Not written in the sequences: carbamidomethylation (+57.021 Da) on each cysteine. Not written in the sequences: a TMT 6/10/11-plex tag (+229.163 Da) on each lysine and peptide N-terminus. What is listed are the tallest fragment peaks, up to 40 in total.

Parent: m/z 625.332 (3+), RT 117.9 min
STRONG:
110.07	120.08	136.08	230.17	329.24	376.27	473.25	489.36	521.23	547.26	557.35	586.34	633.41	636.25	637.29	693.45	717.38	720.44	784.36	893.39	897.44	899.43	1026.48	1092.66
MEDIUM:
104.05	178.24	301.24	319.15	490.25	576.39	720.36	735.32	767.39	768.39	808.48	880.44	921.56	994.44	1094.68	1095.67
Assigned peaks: y1 +K at 376.27, y2 +L at 489.36, y3 +S at 576.39, y4 +G at 633.41, y5 +S at 720.44, b2 +EM at 490.25, b3 +M[Oxidation] at 637.29, b4 +F at 784.36, b5 +L at 897.44, b6 +E at 1026.48, b4-CH4SO at 720.36, imm. M at 104.05, imm. F at 120.08, intact tag at 230.17
Leading candidate: EMM[Oxidation]FLEQSGSLK
Reliability: 98%
Chemical formula: C76[13C]8H138N16[15N]2O25S2 | Theoretical neutral mass: 1872.9731 Da | Intensity explained: 43% | Bond coverage: 10 of 11 | Source protein: Crystallin lambda 1 (CRYL1, A0ABI7YSK2) | Protein positions: 52-63 | Taxon: Felis catus | Neutral mass: 1872.974 Da
Probably mixed in: VIDFAVK, 2+, precursor 625.40. Ions: b3 at 557.35, y4 at 693.45, y5 at 808.48, y6 at 921.56

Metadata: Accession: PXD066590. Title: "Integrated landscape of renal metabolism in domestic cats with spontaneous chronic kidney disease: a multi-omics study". Sample source (organism): Felis catus. Recorded for this sample: material: kidney cortex. The protease here was trypsin. The experiment used Orbitrap Fusion Lumos as its mass spectrometer.